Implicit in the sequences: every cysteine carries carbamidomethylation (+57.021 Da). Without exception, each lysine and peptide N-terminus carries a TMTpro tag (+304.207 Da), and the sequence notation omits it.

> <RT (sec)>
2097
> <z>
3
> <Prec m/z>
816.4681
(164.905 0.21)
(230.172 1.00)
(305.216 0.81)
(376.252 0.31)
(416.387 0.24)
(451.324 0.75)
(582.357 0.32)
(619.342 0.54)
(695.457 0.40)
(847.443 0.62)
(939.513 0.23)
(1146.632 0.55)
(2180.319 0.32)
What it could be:
1) AQDLDKTQDELMK (0.90)
Modifications: only the fixed ones; Chemical formula: C87[13C]21H182N20[15N]6O34S; Theoretical neutral mass: 2446.3559 Da; Residues whose order the peaks leave open: Q2-D3, L4-D5, K6-Q8, D9-E10
Assignments:
305.216	tag ion
376.252	b1
451.324	y1
582.357	y2
619.342	b3
695.457	y3
847.443	b5
939.513	y5

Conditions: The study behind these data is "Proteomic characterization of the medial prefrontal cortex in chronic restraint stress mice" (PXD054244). The specimen is from Mus musculus. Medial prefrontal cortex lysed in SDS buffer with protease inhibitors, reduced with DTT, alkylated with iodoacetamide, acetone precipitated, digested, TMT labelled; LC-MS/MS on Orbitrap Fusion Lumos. Sample details: material: medial prefrontal cortex. Digestion of the proteins employed trypsin. Note that the instrument was Orbitrap Fusion Lumos.